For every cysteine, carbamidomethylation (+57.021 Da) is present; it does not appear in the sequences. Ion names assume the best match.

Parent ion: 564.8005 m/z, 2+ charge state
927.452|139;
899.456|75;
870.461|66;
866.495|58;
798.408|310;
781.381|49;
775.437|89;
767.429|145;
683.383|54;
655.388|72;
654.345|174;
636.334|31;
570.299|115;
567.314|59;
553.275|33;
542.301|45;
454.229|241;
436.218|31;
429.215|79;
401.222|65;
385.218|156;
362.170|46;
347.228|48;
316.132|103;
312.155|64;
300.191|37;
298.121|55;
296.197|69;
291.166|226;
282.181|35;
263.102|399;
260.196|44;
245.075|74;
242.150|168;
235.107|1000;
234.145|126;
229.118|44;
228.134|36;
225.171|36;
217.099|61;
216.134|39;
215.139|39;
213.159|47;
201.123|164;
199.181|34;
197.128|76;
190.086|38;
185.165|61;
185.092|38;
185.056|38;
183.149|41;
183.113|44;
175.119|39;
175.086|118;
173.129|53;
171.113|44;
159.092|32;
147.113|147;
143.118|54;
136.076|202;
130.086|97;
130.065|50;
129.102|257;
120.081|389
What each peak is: y1 (147.113); y2 (234.145); y3 (291.166); y4 (454.229); y5 (567.314); y6 (654.345); y7 (767.429); y8 (866.495); b2 (263.102); b3 (362.170); y1-H2O (129.102); y1-NH3 (130.086); y2-H2O (216.134); y4-H2O (436.218); y6-H2O (636.334); a2 (235.107); int. LS-CO (173.129); int. LS-H2O (183.113); int. VL-CO (185.165); int. LS (201.123); int. VL (213.159); int. VLS-H2O (282.181); int. VLS (300.191); imm(F) (120.081); imm(Y) (136.076)
Sequence: DFVLSLYGSK
Reliability: 99%
Alternatives: none
Modified residues: none
Elemental formula: C53H81N11O16
Calculated monoisotopic mass: 1127.5863 Da
Precursor mass error: +0.2 ppm
Bond coverage: 8 of 9
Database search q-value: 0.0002
Protein match: TldD/PmbA family protein (TDE_1292, Q73N63)
Position in protein: 313-322
Taxon: Treponema denticola

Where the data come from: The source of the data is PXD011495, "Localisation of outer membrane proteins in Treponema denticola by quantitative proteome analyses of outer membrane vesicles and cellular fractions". Species: Treponema denticola ATCC 35405. Sample conditions: strain: ATCC 35405. The digestion used trypsin. Measurements were performed with Q Exactive as the instrument.